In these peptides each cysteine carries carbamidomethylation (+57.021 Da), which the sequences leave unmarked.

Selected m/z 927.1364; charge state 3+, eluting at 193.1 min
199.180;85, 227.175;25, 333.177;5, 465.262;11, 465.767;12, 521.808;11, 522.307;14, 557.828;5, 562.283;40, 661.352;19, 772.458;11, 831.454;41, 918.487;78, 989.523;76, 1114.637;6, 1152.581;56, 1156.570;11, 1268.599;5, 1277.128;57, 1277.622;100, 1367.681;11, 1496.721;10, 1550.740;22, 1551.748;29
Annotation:
  333.18 y3
  562.28 y5
  661.35 y6
  831.45 y8
  918.49 y9
  989.52 y10
  1152.58 y11
  1367.68 y13
  1496.72 y14
  1277.13 y24++
  227.18 b2
  1268.60 y24-NH3++
  199.18 a2
  1277.62 y24++ isotope
Rank 1: IIGNATDEVKEIESQYASGLVTQGEK [very likely, 90%]
Elemental formula: C119H195N31O45
Intensity explained: 82%
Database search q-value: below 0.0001
Source protein: DNA-directed RNA polymerase subunit beta' (rpoC, Q88QP1)

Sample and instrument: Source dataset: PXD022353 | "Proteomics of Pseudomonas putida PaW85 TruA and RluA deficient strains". Source organism: Pseudomonas putida KT2440. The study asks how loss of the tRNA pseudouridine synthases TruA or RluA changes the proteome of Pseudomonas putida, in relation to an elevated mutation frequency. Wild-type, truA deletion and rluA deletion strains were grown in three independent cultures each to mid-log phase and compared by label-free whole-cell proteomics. Sample conditions: strain: PaW85 (KT2440 isogenic); material: whole cells; genotype: rluA deletion; medium: M9 glucose + casamino acids; time: mid-log phase. Protein digestion was performed with trypsin. Analysis was carried out on LTQ Orbitrap XL.